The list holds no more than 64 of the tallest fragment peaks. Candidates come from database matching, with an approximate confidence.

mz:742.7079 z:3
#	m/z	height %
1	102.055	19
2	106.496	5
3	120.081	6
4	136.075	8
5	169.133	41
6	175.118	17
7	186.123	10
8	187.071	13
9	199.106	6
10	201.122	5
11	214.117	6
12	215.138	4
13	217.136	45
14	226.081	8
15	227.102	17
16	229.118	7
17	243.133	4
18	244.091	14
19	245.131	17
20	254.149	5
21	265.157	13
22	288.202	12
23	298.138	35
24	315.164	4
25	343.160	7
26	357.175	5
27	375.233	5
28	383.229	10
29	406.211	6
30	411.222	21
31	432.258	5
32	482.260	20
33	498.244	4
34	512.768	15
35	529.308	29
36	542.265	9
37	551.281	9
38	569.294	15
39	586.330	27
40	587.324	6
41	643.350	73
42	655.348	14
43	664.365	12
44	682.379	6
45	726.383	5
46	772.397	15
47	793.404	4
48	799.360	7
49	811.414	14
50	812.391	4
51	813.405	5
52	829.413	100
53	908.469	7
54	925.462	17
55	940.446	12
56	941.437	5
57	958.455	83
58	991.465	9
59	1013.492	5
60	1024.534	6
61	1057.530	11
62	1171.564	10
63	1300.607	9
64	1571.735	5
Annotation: 175.118 -> y1 +R, 288.202 -> y2 +L, 375.233 -> y3 +S, 432.258 -> y4 +G, 529.308 -> y5 +P, 265.157 -> y5²⁺, 586.330 -> y6 +G, 643.350 -> y7 +G, 772.397 -> y8 +E, 829.413 -> y9 +G, 958.455 -> y10 +E, 1057.530 -> y11 +V, 1171.564 -> y12 +N, 1300.607 -> y13 +E, 245.131 -> b2 +LM, 542.265 -> b5 +PEA, 655.348 -> b6 +I, 726.383 -> b7 +A, 813.405 -> b8 +S, 812.391 -> y9-NH3, 940.446 -> y10-H2O, 941.437 -> y10-NH3, 217.136 -> a2, 186.123 -> internal NV-CO, 187.071 -> internal EG, 199.106 -> internal PE-CO, 201.122 -> internal SI, 214.117 -> internal NV, 215.138 -> internal IE-CO, 226.081 -> internal EN-H2O, 227.102 -> internal PE, 229.118 -> internal VE, 243.133 -> internal IE, 244.091 -> internal EN, 298.138 -> internal PEA, 343.160 -> internal ENV, 357.175 -> internal IEN, 411.222 -> internal PEAI, 482.260 -> internal PEAIA, 569.294 -> internal PEAIAS, 102.055 -> E immonium
What it could be:
  LMPEAIASIENVEGEGGPGSLR - 0.99
PTMs: none | Formula: C94H156N26O34S | Calculated monoisotopic mass: 2225.0998 Da | Mass error: +0.9 ppm | Intensity explained: 78% | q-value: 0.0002 | Protein's organism: Marchantia polymorpha | Observed mass: 2225.102 Da | Order not shown by the fragments: L1-M2, P3-A5

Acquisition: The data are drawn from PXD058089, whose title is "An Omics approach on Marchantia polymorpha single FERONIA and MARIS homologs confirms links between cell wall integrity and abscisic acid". In terms of species, the sample is from Marchantia polymorpha. The sample: run type: fraction series; material: thallus with rhizoids; pooled conditions: Tak-1, Tak-2, Mpfer-1, Mpmri-1; extract: strong cation exchange fractionation; fraction: SCX fraction 6. Enzyme: trypsin. The instrument in this experiment was Q Exactive Plus; ions were fragmented by HCD.